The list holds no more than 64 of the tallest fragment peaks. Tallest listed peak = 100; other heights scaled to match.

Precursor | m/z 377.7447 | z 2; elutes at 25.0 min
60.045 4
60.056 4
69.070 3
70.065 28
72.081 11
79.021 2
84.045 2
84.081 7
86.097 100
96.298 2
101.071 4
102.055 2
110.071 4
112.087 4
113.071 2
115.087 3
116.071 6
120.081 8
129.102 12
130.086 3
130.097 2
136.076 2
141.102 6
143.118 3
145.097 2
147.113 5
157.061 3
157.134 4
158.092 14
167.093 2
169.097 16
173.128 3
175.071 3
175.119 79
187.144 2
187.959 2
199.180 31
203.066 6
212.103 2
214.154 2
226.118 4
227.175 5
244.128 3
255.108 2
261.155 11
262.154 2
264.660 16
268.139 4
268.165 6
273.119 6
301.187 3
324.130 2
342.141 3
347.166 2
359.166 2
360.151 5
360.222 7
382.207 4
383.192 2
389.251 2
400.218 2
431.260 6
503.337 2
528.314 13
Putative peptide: ILPAVNK
Confidence: secure
Calculated monoisotopic mass: 753.4749 Da; Precursor mass error: -0.0 ppm; Intensity explained: 57%; Protein match: DNA topoisomerase 1 (topA, P06612); Precursor neutral mass: 753.475 Da; Order taken from the database: none
Explained peaks:
86.097: imm. L/I
199.180: a2
70.065: imm. P
264.660: y5²⁺
169.097: int. PA
528.314: y5
129.102: y1-H2O
261.155: y2
72.081: imm. V
84.081: imm. K-NH3
360.222: y3
141.102: int. PA-CO
431.260: y4
268.165: int. PAV
147.113: y1
227.175: b2
382.207: int. PAVN
244.128: y2-NH3
130.086: y1-NH3

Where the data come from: organism=Escherichia coli. Proteins were subjected to digestion with trypsin. Spectra from Q Exactive, fragmentation method HCD.